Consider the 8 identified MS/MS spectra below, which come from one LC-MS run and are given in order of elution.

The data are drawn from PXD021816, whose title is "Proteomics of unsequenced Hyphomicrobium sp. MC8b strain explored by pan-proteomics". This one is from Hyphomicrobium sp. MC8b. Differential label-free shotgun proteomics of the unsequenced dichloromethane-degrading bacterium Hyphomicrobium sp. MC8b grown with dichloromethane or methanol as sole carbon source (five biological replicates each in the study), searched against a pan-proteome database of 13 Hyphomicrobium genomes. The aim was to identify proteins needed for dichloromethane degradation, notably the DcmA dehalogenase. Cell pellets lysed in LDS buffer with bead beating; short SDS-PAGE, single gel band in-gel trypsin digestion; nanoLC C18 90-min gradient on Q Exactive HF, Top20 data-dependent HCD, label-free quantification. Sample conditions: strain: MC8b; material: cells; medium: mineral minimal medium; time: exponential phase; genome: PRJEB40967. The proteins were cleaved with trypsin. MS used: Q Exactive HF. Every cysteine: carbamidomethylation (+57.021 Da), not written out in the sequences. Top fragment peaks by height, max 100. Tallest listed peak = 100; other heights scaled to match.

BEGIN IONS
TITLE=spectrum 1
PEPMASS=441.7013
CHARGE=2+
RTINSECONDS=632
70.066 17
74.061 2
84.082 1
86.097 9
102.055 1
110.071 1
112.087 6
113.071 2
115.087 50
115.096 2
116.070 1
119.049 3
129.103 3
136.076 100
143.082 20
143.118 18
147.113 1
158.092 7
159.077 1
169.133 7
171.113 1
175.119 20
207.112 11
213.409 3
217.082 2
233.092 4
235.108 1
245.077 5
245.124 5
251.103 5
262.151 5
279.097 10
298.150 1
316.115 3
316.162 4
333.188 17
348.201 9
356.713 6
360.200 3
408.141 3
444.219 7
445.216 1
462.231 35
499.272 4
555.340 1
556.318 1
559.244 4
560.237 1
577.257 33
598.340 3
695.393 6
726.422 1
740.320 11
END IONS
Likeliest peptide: AAYDEASR
Est. probability: 0.99
Lower-ranked matches: none
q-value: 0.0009
Peak identities: [(175.119, "y(1)+ +R"), (262.151, "y(2)+ +S"), (333.188, "y(3)+ +A"), (462.231, "y(4)+ +E"), (577.257, "y(5)+ +D"), (740.320, "y(6)+ +Y"), (143.082, "b(2)+ +AA"), (158.092, "y(1)-NH3+"), (245.124, "y(2)-NH3+"), (316.162, "y(3)-NH3+"), (444.219, "y(4)-H2O+"), (559.244, "y(5)-H2O+"), (115.087, "a(2)+"), (159.077, "internal-AS"), (207.112, "internal-AY-CO"), (217.082, "internal-DE-CO"), (235.108, "internal-AY"), (245.077, "internal-DE"), (251.103, "internal-YD-CO"), (279.097, "internal-YD"), (316.115, "internal-DEA"), (408.141, "internal-YDE"), (102.055, "E immonium"), (112.087, "R-NH3 immonium"), (136.076, "Y immonium")]

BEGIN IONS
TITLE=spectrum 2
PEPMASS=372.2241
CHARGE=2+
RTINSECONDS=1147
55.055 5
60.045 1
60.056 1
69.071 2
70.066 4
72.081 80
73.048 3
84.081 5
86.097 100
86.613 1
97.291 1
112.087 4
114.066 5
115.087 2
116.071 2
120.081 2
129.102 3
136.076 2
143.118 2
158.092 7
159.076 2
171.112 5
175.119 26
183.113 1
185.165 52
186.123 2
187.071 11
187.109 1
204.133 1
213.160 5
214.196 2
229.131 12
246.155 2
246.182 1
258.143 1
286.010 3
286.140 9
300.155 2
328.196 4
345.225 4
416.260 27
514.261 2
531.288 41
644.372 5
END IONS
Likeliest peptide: VIDAVAR
Est. probability: 0.99
Lower-ranked matches: none
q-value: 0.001
From protein: Inosine-5'-monophosphate dehydrogenase (guaB, N0BAF5)
Peak identities: [(175.119, "y(1)+ +R"), (246.155, "y(2)+ +A"), (345.225, "y(3)+ +V"), (416.260, "y(4)+ +A"), (531.288, "y(5)+ +D"), (644.372, "y(6)+ +I"), (213.160, "b(2)+ +VI"), (158.092, "y(1)-NH3+"), (229.131, "y(2)-NH3+"), (328.196, "y(3)-NH3+"), (514.261, "y(5)-NH3+"), (185.165, "a(2)+"), (143.118, "internal-AV-CO"), (159.076, "internal-DA-CO"), (171.112, "internal-AV"), (187.071, "internal-DA"), (286.140, "internal-DAV"), (300.155, "internal-IDA"), (72.081, "V immonium"), (86.097, "L/I immonium"), (112.087, "R-NH3 immonium")]

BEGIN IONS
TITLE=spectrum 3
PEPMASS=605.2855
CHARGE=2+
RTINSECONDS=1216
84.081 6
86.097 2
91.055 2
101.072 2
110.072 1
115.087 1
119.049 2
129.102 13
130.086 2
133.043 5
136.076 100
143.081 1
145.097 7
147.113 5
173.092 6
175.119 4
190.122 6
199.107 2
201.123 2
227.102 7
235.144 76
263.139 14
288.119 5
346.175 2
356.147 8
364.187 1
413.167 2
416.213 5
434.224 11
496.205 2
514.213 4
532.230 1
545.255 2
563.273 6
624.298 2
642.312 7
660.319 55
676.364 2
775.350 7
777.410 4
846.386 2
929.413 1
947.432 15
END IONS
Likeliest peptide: YVTADPEEGTK
Est. probability: 0.99
Lower-ranked matches: none
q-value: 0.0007
Peak identities: [(147.113, "y(1)+ +K"), (434.224, "y(4)+ +EGT"), (563.273, "y(5)+ +E"), (660.319, "y(6)+ +P"), (775.350, "y(7)+ +D"), (846.386, "y(8)+ +A"), (947.432, "y(9)+ +T"), (263.139, "b(2)+ +YV"), (364.187, "b(3)+ +T"), (129.102, "y(1)-H2O+"), (130.086, "y(1)-NH3+"), (416.213, "y(4)-H2O+"), (545.255, "y(5)-H2O+"), (642.312, "y(6)-H2O+"), (929.413, "y(9)-H2O+"), (346.175, "b(3)-H2O+"), (235.144, "a(2)+"), (145.097, "internal-TA-CO"), (173.092, "internal-TA"), (199.107, "internal-PE-CO"), (201.123, "internal-VT"), (227.102, "internal-PE"), (288.119, "internal-TAD"), (356.147, "internal-PEE"), (413.167, "internal-ADPE"), (514.213, "internal-PEEGT"), (84.081, "K-NH3 immonium"), (136.076, "Y immonium")]

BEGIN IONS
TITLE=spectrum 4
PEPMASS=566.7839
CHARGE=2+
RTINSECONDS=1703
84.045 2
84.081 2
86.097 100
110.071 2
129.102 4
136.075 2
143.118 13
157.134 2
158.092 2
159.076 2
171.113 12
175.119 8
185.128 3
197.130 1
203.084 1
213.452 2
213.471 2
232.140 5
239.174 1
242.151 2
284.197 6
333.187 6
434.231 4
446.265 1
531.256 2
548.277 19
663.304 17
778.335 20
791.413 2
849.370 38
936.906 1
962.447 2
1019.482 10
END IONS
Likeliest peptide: LGIADDNTTGR
Est. probability: 0.99
Lower-ranked matches: none
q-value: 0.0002
From protein: Leucine-binding protein domain-containing protein (HYPDE_31338, N0B6V0)
Peak identities: [(175.119, "y(1)+ +R"), (232.140, "y(2)+ +G"), (333.187, "y(3)+ +T"), (434.231, "y(4)+ +T"), (548.277, "y(5)+ +N"), (663.304, "y(6)+ +D"), (778.335, "y(7)+ +D"), (849.370, "y(8)+ +A"), (962.447, "y(9)+ +I"), (1019.482, "y(10)+ +G"), (171.113, "b(2)+ +LG"), (284.197, "b(3)+ +I"), (158.092, "y(1)-NH3+"), (531.256, "y(5)-NH3+"), (143.118, "a(2)+"), (157.134, "internal-IA-CO"), (159.076, "internal-TG"), (185.128, "internal-IA"), (242.151, "internal-GIA"), (86.097, "L/I immonium")]

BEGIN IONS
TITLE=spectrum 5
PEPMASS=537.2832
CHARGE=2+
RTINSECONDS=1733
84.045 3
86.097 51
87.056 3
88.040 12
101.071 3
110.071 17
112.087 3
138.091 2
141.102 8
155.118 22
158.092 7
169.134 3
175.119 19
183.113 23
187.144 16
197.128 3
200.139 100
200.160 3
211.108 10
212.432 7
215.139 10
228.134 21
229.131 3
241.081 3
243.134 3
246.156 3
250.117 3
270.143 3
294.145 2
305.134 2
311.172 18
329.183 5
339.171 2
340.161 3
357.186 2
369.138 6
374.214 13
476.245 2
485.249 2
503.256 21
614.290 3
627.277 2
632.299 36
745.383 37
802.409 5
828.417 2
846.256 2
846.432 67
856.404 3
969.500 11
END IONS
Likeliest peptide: NLTIEEQAR
Est. probability: 0.99
Lower-ranked matches: none
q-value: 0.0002
Peak identities: [(175.119, "y(1)+ +R"), (246.156, "y(2)+ +A"), (374.214, "y(3)+ +Q"), (503.256, "y(4)+ +E"), (632.299, "y(5)+ +E"), (745.383, "y(6)+ +I"), (846.432, "y(7)+ +T"), (228.134, "b(2)+ +NL"), (329.183, "b(3)+ +T"), (158.092, "y(1)-NH3+"), (229.131, "y(2)-NH3+"), (357.186, "y(3)-NH3+"), (485.249, "y(4)-H2O+"), (614.290, "y(5)-H2O+"), (211.108, "b(2)-NH3+"), (311.172, "b(3)-H2O+"), (87.056, "a(1)+"), (200.139, "a(2)+"), (187.144, "internal-LT-CO"), (197.128, "internal-LT-H2O"), (215.139, "internal-LT"), (243.134, "internal-IE"), (84.045, "E-H2O immonium"), (86.097, "L/I immonium"), (101.071, "Q immonium"), (112.087, "R-NH3 immonium")]

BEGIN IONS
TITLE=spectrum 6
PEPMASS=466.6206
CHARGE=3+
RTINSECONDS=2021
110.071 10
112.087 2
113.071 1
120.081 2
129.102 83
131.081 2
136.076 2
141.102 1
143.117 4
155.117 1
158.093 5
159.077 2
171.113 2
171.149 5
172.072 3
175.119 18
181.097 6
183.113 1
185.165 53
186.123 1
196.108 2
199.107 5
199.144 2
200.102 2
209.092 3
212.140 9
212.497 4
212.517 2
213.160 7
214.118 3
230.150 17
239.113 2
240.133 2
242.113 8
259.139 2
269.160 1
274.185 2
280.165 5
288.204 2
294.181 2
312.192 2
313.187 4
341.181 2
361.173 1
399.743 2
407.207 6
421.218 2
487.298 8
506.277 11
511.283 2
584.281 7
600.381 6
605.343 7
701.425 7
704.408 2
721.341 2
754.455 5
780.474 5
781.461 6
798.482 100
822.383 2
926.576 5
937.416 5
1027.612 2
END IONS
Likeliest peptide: LVGTTKPTIAQIR
Est. probability: 0.99
Lower-ranked matches: none
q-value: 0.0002
Peak identities: [(175.119, "y(1)+ +R"), (288.204, "y(2)+ +I"), (487.298, "y(4)+ +AQ"), (701.425, "y(6)+ +TI"), (926.576, "y(8)+ +KP"), (1027.612, "y(9)+ +T"), (213.160, "b(2)+ +LV"), (600.381, "b(6)+"), (798.482, "b(8)+ +PT"), (399.743, "b(8)++"), (158.093, "y(1)-NH3+"), (780.474, "b(8)-H2O+"), (781.461, "b(8)-NH3+"), (185.165, "a(2)+"), (131.081, "internal-GT-CO"), (159.077, "internal-GT"), (171.113, "internal-PT-CO"), (181.097, "internal-PT-H2O"), (199.107, "internal-PT"), (200.102, "internal-AQ"), (212.140, "internal-TK-H2O"), (230.150, "internal-TK"), (294.181, "internal-PTI-H2O"), (312.192, "internal-PTI"), (313.187, "internal-IAQ"), (112.087, "R-NH3 immonium")]

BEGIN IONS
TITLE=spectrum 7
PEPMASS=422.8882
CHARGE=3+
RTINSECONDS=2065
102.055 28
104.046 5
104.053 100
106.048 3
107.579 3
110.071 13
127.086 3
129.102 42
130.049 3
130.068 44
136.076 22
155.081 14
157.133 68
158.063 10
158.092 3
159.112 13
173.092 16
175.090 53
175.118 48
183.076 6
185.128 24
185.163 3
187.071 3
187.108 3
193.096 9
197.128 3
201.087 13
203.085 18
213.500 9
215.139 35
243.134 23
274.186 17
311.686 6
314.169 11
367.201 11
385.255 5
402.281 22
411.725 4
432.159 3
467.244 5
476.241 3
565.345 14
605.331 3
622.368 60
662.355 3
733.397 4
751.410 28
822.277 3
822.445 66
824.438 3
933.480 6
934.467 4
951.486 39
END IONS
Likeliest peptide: MALEAEGYKVR
Est. probability: 0.99
Lower-ranked matches: none
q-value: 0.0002
Peak identities: [(175.118, "y(1)+ +R"), (274.186, "y(2)+ +V"), (402.281, "y(3)+ +K"), (565.345, "y(4)+ +Y"), (622.368, "y(5)+ +G"), (311.686, "y(5)++"), (751.410, "y(6)+ +E"), (822.445, "y(7)+ +A"), (411.725, "y(7)++"), (951.486, "y(8)+ +E"), (476.241, "y(8)++"), (203.085, "b(2)+ +MA"), (158.092, "y(1)-NH3+"), (385.255, "y(3)-NH3+"), (605.331, "y(5)-NH3+"), (733.397, "y(6)-H2O+"), (367.201, "y(6)-H2O++"), (933.480, "y(8)-H2O+"), (934.467, "y(8)-NH3+"), (467.244, "y(8)-H2O++"), (175.090, "a(2)+"), (157.133, "internal-AL-CO"), (173.092, "internal-EA-CO"), (183.076, "internal-EA-H2O"), (185.128, "internal-AL"), (187.071, "internal-EG"), (201.087, "internal-EA"), (215.139, "internal-LE-CO"), (243.134, "internal-LE"), (314.169, "internal-ALE"), (102.055, "E immonium"), (104.053, "M immonium"), (136.076, "Y immonium")]

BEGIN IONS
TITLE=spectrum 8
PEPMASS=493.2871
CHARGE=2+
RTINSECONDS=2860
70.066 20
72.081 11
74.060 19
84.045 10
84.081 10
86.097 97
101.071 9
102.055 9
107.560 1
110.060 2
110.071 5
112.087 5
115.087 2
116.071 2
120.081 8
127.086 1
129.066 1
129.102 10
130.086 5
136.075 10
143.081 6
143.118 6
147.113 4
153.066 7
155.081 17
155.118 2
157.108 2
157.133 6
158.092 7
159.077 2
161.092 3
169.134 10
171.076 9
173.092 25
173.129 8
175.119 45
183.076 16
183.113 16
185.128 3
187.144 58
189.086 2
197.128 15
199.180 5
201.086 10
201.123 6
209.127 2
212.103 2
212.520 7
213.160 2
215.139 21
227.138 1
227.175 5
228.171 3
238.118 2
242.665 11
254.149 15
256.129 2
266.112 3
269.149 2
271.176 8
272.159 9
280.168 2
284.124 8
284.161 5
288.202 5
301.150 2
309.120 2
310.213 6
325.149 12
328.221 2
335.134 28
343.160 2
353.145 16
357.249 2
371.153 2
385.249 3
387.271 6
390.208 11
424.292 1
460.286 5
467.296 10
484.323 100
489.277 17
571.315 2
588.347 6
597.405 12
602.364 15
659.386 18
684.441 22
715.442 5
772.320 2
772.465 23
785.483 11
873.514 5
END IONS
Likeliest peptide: EATSLPVLR
Est. probability: 0.99
Lower-ranked matches: none
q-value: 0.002
From protein: Indole-3-glycerol phosphate synthase (trpC, A0A1I7NW59)
Peak identities: [(175.119, "y(1)+ +R"), (288.202, "y(2)+ +L"), (387.271, "y(3)+ +V"), (484.323, "y(4)+ +P"), (242.665, "y(4)++"), (597.405, "y(5)+ +L"), (684.441, "y(6)+ +S"), (785.483, "y(7)+ +T"), (201.086, "b(2)+ +EA"), (157.108, "y(1)-H2O+"), (158.092, "y(1)-NH3+"), (271.176, "y(2)-NH3+"), (467.296, "y(4)-NH3+"), (183.076, "b(2)-H2O+"), (284.124, "b(3)-H2O+"), (371.153, "b(4)-H2O+"), (102.055, "a(1)+"), (173.092, "a(2)+"), (161.092, "internal-TS-CO"), (169.134, "internal-PV-CO"), (171.076, "internal-TS-H2O"), (173.129, "internal-SL-CO"), (183.113, "internal-SL-H2O"), (189.086, "internal-TS"), (197.128, "internal-PV"), (201.123, "internal-SL"), (213.160, "internal-VL"), (310.213, "internal-LPV"), (70.066, "P immonium"), (72.081, "V immonium"), (74.060, "T immonium"), (84.045, "E-H2O immonium"), (86.097, "L/I immonium"), (112.087, "R-NH3 immonium")]
Probably mixed in: TLLAQTLAR, 2+, precursor 493.80. Ions: b(2)+ 215.139, b(3)+ 328.221, y(4)+ 460.286, y(5)+ 588.347, y(6)+ 659.386, y(7)+ 772.465